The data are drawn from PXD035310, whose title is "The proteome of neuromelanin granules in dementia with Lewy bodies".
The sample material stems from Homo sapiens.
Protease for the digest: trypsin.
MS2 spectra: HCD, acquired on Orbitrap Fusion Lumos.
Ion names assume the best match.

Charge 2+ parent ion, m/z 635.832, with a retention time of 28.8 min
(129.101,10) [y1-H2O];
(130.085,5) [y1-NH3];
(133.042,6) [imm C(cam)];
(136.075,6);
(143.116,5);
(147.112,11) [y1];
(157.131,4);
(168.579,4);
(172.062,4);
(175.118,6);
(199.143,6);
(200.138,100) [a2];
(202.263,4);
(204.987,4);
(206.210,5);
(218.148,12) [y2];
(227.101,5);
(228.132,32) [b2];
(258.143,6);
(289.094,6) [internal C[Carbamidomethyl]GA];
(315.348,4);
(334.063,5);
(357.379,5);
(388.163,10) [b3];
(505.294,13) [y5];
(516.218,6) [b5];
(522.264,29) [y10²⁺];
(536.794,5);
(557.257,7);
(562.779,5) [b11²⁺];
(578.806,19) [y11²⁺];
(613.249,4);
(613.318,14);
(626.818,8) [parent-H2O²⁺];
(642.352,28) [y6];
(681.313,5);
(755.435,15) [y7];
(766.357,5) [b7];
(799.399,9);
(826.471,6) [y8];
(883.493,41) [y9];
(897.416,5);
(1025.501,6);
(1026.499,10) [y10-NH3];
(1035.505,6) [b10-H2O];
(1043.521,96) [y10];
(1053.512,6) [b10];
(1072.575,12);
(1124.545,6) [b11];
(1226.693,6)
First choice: [Carbamidomethyl]-GLC[Carbamidomethyl]GAIHSSIAK
Assignment confidence: 80%